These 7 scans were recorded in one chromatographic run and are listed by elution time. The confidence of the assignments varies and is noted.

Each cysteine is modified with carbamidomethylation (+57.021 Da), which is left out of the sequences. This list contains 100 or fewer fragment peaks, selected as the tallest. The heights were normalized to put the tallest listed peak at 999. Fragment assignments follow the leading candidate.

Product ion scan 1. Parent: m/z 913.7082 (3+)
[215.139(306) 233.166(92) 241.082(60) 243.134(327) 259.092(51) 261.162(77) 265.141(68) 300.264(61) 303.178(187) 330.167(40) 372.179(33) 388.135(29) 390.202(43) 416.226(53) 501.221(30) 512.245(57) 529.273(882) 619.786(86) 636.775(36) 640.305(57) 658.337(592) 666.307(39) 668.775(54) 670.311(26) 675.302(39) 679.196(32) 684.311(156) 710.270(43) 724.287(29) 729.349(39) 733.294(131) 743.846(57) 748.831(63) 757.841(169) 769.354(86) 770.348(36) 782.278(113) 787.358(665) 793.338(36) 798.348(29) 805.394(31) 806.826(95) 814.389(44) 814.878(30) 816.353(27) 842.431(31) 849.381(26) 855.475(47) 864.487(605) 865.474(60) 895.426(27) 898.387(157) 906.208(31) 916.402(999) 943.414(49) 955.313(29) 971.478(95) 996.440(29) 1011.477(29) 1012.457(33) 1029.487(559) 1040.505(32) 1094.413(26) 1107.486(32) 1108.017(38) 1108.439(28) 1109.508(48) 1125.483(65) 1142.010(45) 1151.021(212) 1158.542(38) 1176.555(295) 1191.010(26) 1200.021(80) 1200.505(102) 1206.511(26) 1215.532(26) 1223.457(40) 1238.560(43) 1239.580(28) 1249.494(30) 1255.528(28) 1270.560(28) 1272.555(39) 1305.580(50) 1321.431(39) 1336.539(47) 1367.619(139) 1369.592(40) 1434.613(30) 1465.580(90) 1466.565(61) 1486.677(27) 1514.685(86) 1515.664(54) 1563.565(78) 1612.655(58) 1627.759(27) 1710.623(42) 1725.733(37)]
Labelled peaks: y7+ at 916.40 | y4+ at 529.27 | y6+ at 787.36 | y8+ at 1029.49 | b2+ at 243.13 | a2+ at 215.14 | y9+ at 1176.56 | y2+ at 303.18 | y7-H2O+ at 898.39 | b13-H3PO4++ at 733.29 | b13++ at 782.28 | b14-H3PO4++ at 806.83 | b9+ at 971.48 | FL-CO internal at 233.17 | b13-H3PO4+ at 1465.58 | y6-H2O+ at 769.35 | b13+ at 1563.57 | FL internal at 261.16 | y4++ at 265.14 | EE-H2O internal at 241.08 | b14-H3PO4+ at 1612.66 | y4-NH3+ at 512.25 | y5-H2O+ at 640.31 | b12-H3PO4++ at 668.78 | STAR internal at 416.23 | EE internal at 259.09 | b12-H3PO4+ at 1336.54 | EFL internal at 390.20 | b14+ at 1710.62 | b3+ at 330.17 | y9-H2O+ at 1158.54 | b15-H3PO4+ at 1725.73 | LEE internal at 372.18 | y8-NH3+ at 1012.46 | b10-H3PO4+ at 1040.51 | b8+ at 842.43 | LEEE internal at 501.22 | y8-H2O+ at 1011.48 | EEE internal at 388.14
Rank 1: LESTARPSES(ph)S(ph)EEFLEEEPEQR
Certainty: 0.98
Elemental formula: C107H169N29O51P2 | Calculated mass: 2738.0997 Da | Bond coverage: 10 of 21 | Protein's organism: Homo sapiens | Residues whose order the peaks leave open: L1-E2, T4-S8, S10-E13, P19-E20, Q21-R22

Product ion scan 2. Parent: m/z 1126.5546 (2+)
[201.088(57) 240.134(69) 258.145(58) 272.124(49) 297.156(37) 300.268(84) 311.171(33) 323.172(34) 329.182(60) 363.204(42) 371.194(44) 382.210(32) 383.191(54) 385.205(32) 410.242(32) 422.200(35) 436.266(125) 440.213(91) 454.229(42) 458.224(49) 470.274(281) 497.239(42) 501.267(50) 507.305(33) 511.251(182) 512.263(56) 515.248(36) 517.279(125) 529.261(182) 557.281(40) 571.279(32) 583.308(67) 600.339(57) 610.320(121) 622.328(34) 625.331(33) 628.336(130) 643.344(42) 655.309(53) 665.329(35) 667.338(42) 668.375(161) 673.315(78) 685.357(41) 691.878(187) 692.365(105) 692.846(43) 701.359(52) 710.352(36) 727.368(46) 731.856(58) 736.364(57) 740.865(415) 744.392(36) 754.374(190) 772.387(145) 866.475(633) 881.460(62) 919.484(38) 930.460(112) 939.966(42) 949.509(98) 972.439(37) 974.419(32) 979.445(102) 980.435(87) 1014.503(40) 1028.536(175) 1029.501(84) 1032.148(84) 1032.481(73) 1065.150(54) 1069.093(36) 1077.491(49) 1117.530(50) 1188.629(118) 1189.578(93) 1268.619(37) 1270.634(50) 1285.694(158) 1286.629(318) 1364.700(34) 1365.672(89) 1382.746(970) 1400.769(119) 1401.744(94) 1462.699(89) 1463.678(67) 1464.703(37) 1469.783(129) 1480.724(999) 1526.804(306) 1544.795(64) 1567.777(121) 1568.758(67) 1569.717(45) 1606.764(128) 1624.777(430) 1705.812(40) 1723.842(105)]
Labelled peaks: y14+ at 1480.72 | y14-H3PO4+ at 1382.75 | y8+ at 866.48 | y16+ at 1624.78 | y14++ at 740.87 | y12+ at 1286.63 | y16-H3PO4+ at 1526.80 | y4+ at 470.27 | b9-H2O+ at 754.37 | y14-H3PO4++ at 691.88 | b6-H2O+ at 511.25 | b6+ at 529.26 | y6+ at 668.38 | y13-H3PO4+ at 1285.69 | b9+ at 772.39 | b7+ at 628.34 | y15-H3PO4+ at 1469.78 | y16-H2O+ at 1606.76 | y15+ at 1567.78 | b7-H2O+ at 610.32 | y12-H3PO4+ at 1188.63 | y17+ at 1723.84 | y9-H3PO4+ at 949.51 | y11+ at 1189.58 | b5-H2O+ at 440.21 | y13-H2O+ at 1365.67 | y14-H2O+ at 1462.70 | b3-H2O+ at 240.13 | y14-NH3+ at 1463.68 | b4+ at 329.18 | b3+ at 258.15 | y14-H2O++ at 731.86 | AE internal at 201.09 | a7+ at 600.34 | precursor-H2O++ at 1117.53 | a6+ at 501.27 | b5+ at 458.22 | AEA internal at 272.12 | AEAV internal at 371.19 | y13-H3PO4++ at 643.34 | PPPA internal at 363.20 | b8-H2O+ at 667.34 | b8+ at 685.36 | y17-H2O+ at 1705.81 | y12-H2O+ at 1268.62 | a9+ at 744.39 | b4-H2O+ at 311.17
Rank 1: GSLAEAVGSPPPAAT(ph)PTPTPPTR
Certainty: 0.99
Elemental formula: C95H155N26O35P | Calculated mass: 2251.0886 Da | Bond coverage: 12 of 22 | Protein's organism: Homo sapiens | Residues whose order the peaks leave open: G1-L3, A13-T15, P16-T17, P18-T19, P20-R23

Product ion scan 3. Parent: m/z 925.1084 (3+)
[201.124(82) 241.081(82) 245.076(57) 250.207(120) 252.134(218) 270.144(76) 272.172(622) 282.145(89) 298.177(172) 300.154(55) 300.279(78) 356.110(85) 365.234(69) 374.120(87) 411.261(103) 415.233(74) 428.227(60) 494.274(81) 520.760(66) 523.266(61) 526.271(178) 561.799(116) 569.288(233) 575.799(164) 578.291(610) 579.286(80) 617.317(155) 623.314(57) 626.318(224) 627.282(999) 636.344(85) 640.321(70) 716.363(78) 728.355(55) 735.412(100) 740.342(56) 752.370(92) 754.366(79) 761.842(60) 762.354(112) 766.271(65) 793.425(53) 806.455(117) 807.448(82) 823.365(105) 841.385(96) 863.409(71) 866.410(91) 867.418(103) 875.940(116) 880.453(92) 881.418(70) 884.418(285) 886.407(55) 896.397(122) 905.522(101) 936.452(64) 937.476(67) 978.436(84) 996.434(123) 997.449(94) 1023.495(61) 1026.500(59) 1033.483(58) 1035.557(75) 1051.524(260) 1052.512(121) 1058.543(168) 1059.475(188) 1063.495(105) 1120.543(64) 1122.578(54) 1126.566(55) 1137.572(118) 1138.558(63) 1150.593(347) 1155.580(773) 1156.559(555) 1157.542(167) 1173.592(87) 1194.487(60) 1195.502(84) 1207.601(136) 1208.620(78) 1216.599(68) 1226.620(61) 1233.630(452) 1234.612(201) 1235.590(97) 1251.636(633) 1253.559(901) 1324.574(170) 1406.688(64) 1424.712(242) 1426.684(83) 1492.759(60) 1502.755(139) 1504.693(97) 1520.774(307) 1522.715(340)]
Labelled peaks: y10++ at 627.28 | y10+ at 1253.56 | y10-H3PO4+ at 1155.58 | b13+ at 1251.64 | y2+ at 272.17 | y10-H3PO4++ at 578.29 | b13-H2O+ at 1233.63 | b12+ at 1150.59 | y13+ at 1522.72 | b16+ at 1520.77 | b11+ at 1051.52 | y13-H3PO4+ at 1424.71 | b13++ at 626.32 | PTA-H2O internal at 252.13 | b13-NH3+ at 1234.61 | y19++ at 1059.48 | b11++ at 526.27 | b3+ at 298.18 | y11+ at 1324.57 | y9-H3PO4+ at 1058.54 | b12++ at 575.80 | b13-H2O++ at 617.32 | b16-H2O+ at 1502.76 | y7+ at 896.40 | b4+ at 411.26 | y13-H2O+ at 1504.69 | b9+ at 880.45 | b16-NH3++ at 752.37 | TPT-H2O internal at 282.15 | LS internal at 201.12 | b15-H2O++ at 716.36 | PTA internal at 270.14 | b10+ at 937.48 | y6-NH3+ at 766.27 | y11-H3PO4+ at 1226.62 | y4-H3PO4+ at 428.23 | y13++ at 761.84 | TPT internal at 300.15 | b8+ at 793.43
Rank 1: SPLLSASHSGNVTPTAPPYLQESS(ph)PR
Certainty: 0.85
Other candidates: SPLLSASHSGNVTPTAPPYLQES(ph)SPR [0.15]
Elemental formula: C117H186N33O43P | Calculated mass: 2772.3120 Da | Bond coverage: 13 of 25 | Protein's organism: Homo sapiens | Residues whose order the peaks leave open: S1-L3, S5-S7, P14-T15, P17-Y19, L20-S24, P25-R26

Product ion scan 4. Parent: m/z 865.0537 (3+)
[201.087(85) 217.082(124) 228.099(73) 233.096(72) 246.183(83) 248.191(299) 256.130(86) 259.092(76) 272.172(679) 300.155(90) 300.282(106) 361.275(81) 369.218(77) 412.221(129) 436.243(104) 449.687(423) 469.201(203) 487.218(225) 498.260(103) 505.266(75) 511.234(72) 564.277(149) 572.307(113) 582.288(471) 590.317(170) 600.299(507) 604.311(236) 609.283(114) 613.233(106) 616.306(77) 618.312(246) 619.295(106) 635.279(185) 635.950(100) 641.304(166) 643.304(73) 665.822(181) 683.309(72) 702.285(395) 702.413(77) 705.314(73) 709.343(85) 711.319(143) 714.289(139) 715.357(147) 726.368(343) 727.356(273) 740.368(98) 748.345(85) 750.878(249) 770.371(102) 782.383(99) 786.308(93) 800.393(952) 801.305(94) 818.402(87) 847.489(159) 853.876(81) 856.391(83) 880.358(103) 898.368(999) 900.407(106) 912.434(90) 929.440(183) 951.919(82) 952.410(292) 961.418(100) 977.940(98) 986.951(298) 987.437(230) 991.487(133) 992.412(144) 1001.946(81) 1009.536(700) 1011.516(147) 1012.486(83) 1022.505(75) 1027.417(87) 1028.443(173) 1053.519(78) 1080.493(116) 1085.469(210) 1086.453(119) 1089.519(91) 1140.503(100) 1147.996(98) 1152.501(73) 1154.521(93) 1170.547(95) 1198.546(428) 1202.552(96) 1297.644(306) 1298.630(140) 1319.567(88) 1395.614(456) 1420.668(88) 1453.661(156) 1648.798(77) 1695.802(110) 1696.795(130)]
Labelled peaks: y8+ at 898.37 | y8-H3PO4+ at 800.39 | y2+ at 272.17 | y13+ at 1395.61 | b11+ at 1198.55 | y8++ at 449.69 | y13-H3PO4+ at 1297.64 | b10+ at 1085.47 | y9-H3PO4+ at 929.44 | b14+ at 1453.66 | y6+ at 714.29 | b16+ isotope at 1696.80 | b16+ at 1695.80 | y5+ at 613.23 | y8-H2O+ at 880.36 | PSALE internal at 498.26 | y10+ at 1140.50 | a11+ at 1170.55 | y7+ at 801.31 | b3+ at 300.16 | y9+ at 1027.42 | PSA internal at 256.13 | y6-H3PO4+ at 616.31 | b22-H2O++ at 1152.50 | EMHI internal at 511.23
Rank 1: GLESTEAEMHIPSALEPSTSSS(ph)PR
Certainty: 0.75
Other candidates: GLESTEAEMHIPSALEPSTSS(ph)SPR [0.10]; GLESTEAEMHIPSALEPSTS(ph)SSPR [0.05]
Protein's organism: Homo sapiens

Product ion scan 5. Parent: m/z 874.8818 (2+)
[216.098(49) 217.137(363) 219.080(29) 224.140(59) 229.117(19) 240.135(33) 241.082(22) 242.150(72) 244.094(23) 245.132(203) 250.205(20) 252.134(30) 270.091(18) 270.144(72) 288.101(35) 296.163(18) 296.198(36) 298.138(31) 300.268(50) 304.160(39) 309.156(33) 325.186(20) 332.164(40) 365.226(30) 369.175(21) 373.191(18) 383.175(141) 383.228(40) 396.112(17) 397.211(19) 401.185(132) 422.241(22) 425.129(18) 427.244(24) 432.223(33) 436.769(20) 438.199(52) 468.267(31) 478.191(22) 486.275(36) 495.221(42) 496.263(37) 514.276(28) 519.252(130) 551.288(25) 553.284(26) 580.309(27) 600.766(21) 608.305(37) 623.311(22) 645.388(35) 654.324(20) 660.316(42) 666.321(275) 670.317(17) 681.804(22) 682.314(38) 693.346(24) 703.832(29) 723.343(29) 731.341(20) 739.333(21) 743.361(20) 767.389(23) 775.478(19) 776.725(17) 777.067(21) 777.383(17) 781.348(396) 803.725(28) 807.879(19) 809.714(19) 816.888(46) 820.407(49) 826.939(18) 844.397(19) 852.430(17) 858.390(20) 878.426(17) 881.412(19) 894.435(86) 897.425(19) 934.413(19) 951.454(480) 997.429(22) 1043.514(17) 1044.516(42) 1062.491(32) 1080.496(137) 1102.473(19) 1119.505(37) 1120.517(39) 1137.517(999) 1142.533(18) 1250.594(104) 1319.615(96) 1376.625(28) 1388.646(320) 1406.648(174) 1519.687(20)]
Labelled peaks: y10+ at 1137.52 | y8+ at 951.45 | y6+ at 781.35 | a2+ at 217.14 | y5+ at 666.32 | b2+ at 245.13 | y13-H3PO4+ at 1406.65 | y9+ at 1080.50 | b4-H3PO4+ at 401.19 | y4+ at 519.25 | y11+ at 1250.59 | y12-H3PO4+ at 1319.62 | y7+ at 894.44 | SQ internal at 216.10 | y12-H3PO4++ at 660.32 | b3+ at 332.16 | y10-H2O+ isotope at 1120.52 | y2+ at 304.16 | y10-H2O+ at 1119.51 | y3+ at 432.22 | y9-H2O+ at 1062.49 | MS internal at 219.08 | y13-H3PO4++ at 703.83 | GEG internal at 244.09 | DFSQ internal at 478.19 | ID internal at 229.12
Rank 1: IMSS(ph)IGEGIDFSQER
Certainty: 0.99
Elemental formula: C70H114N19O29PS | Calculated mass: 1747.7488 Da | Bond coverage: 12 of 14 | Protein's organism: Homo sapiens | Residues whose order the peaks leave open: I1-M2, E14-R15

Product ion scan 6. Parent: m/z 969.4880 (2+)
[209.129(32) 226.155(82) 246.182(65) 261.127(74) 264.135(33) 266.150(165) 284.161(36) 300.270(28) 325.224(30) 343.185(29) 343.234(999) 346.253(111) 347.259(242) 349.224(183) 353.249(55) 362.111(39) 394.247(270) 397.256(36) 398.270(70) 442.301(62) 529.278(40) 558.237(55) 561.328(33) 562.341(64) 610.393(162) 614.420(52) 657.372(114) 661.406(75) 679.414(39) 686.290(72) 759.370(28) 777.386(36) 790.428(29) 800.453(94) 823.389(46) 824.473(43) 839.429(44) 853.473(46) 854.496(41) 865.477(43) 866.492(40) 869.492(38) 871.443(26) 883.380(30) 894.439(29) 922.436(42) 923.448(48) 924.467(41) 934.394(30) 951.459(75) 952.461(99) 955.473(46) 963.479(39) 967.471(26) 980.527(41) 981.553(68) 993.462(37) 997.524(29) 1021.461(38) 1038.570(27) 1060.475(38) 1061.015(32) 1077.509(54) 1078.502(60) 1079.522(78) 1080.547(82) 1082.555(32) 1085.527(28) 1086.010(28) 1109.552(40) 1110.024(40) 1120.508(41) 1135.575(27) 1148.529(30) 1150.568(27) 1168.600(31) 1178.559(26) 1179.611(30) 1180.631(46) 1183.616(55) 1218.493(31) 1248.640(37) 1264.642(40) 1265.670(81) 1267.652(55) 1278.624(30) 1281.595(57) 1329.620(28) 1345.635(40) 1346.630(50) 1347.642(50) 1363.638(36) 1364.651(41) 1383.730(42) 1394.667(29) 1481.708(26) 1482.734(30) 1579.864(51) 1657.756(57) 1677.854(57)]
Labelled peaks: b6+ at 657.37 | y8+ at 800.45 | b2+ at 261.13 | y10-NH3+ at 1078.50 | y12+ at 1281.60 | y16+ at 1677.85 | y12-H3PO4+ at 1183.62 | y10-H2O+ at 1077.51 | y16-H3PO4+ at 1579.86 | y16++ at 839.43 | y14-H3PO4+ at 1383.73 | b10-H2O+ at 1120.51 | y5+ at 561.33 | y10-H3PO4+ at 997.52 | y16-H3PO4++ at 790.43 | y13+ at 1394.67 | y14+ at 1481.71
Rank 1: LM(ox)PVSLSVQS(ph)PAALTAEK
Certainty: 0.85
Elemental formula: C81H141N20O30PS | Calculated mass: 1936.9581 Da | Bond coverage: 6 of 17 | Protein's organism: Homo sapiens | Residues whose order the peaks leave open: L1-M2, P3-V4, S7-S10, P11-A13, L14-K18

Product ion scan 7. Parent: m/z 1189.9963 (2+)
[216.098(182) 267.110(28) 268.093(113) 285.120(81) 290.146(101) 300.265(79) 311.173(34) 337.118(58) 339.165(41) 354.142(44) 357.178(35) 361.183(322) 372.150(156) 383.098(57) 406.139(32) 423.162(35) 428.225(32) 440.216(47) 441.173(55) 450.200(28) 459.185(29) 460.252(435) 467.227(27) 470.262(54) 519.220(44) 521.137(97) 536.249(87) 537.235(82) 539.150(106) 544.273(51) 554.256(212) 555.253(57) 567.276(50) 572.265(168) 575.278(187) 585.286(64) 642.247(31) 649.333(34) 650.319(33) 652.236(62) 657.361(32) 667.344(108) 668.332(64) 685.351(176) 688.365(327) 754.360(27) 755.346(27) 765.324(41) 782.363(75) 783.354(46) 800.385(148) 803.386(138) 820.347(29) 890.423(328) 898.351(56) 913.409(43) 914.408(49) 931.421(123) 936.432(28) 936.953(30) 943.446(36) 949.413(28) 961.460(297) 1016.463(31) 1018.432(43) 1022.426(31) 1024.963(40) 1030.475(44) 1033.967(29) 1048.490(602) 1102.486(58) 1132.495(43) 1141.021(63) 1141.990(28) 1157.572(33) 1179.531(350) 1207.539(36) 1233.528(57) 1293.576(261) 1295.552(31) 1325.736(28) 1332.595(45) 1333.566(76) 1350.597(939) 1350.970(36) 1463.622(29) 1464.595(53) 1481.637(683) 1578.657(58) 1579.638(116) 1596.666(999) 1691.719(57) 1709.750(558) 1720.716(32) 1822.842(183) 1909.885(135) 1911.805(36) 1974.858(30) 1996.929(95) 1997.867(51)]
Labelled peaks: y15+ at 1596.67 | y13+ at 1350.60 | y14+ at 1481.64 | y10+ at 1048.49 | y16+ at 1709.75 | y4+ at 460.25 | y11+ at 1179.53 | y8+ at 890.42 | y6+ at 688.37 | y3+ at 361.18 | y9+ at 961.46 | y12+ at 1293.58 | y5+ at 575.28 | y17+ at 1822.84 | b2+ at 216.10 | b7-H3PO4+ at 685.35 | b6-H3PO4+ at 572.27 | b4-H3PO4+ at 372.15 | b8-H3PO4+ at 800.39 | y7+ at 803.39 | b9-H3PO4+ at 931.42 | y15-NH3+ at 1579.64 | b5-H2O+ at 539.15 | y2+ at 290.15 | b3-H3PO4+ at 285.12 | y13-NH3+ at 1333.57 | b6-H2O+ at 652.24 | b11-H3PO4+ at 1102.49 | y15-H2O+ at 1578.66 | b3+ at 383.10 | b12-H3PO4+ at 1233.53 | b8+ at 898.35 | y13-H2O+ at 1332.60 | y10-H2O+ at 1030.48 | b7-H2O+ at 765.32 | y9-H2O+ at 943.45 | b5-H3PO4+ at 459.19 | y14-H2O+ at 1463.62
Rank 1: SQS(ph)SSLLDMGNMSASDLDVADR
Certainty: 0.95
Elemental formula: C90H152N27O42PS2 | Calculated mass: 2377.9767 Da | Bond coverage: 18 of 21 | Protein's organism: Homo sapiens | Residues whose order the peaks leave open: S1-Q2, D21-R22

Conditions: This sample is of Homo sapiens origin. The proteins had been digested by trypsin. Mass spectrometer Q Exactive HF-X, fragmentation HCD.